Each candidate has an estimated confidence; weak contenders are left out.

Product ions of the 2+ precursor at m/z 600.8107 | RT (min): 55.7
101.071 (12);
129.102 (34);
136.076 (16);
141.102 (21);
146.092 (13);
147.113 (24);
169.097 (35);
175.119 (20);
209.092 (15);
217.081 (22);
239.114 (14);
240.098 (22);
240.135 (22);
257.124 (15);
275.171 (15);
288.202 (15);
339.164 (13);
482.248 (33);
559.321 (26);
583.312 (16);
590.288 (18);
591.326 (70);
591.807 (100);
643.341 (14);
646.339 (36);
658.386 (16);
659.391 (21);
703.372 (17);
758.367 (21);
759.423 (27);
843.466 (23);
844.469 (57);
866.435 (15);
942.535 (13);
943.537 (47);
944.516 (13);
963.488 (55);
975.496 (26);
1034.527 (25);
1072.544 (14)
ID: QPSEIELEGAK, probability 0.99
Modified residues: none
Formula: C51H85N13O20
Bonds covered: 6 of 10
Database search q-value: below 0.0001
Peak annotations:
mz,ion
101.071,a1
129.102,y1-H2O
147.113,y1
209.092,b2-NH3
275.171,y3
591.807,precursor-H2O^2
646.339,y6
759.423,y7
975.496,y9
1072.544,y10

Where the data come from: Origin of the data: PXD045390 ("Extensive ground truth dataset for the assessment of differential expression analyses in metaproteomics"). The enzyme used for digestion was trypsin. Acquisition details: instrument Orbitrap Exploris 480, fragmentation HCD.